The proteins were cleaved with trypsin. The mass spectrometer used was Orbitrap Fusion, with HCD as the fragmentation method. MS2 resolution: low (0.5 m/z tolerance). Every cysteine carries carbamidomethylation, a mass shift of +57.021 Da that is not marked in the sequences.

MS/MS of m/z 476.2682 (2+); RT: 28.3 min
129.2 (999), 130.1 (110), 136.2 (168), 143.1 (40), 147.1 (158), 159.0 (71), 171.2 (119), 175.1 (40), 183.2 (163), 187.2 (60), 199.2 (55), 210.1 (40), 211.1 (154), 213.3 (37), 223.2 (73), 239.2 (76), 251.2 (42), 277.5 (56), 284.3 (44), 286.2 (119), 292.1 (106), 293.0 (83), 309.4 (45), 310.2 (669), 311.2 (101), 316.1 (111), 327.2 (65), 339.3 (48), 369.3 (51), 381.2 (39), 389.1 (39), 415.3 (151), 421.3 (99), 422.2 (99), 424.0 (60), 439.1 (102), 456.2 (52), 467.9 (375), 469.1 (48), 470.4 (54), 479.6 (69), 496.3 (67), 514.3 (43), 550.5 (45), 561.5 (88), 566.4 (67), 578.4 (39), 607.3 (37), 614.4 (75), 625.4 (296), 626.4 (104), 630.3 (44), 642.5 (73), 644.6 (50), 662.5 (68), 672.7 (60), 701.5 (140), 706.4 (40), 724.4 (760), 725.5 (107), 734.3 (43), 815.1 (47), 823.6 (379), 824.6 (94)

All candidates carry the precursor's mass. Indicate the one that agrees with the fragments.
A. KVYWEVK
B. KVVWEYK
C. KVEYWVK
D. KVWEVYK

B, which is KVVWEYK. Matched b and y fragment ions: 5 for A, 8 for B, 4 for C and 5 for D.

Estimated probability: 99%
Annotated peaks:
- y1-H2O, 129.2
- y5, 724.4
- y2, 310.2
- y6, 823.6
- y4, 625.4
- imm. Y, 136.2
- y1, 147.1
- b2-NH3, 211.1
- y5 iso1, 725.5
- y2-H2O, 292.1
- y4 iso1, 626.4
- y3, 439.1
- y3-NH3, 422.2
- y3-H2O, 421.3
- y6 iso1, 824.6
- a5, 614.4
- b5, 642.5
- imm. W, 159.0
- b4-NH3, 496.3
- b3, 327.2
- y5-H2O, 706.4
- b2-H2O, 210.1
- y4-H2O, 607.3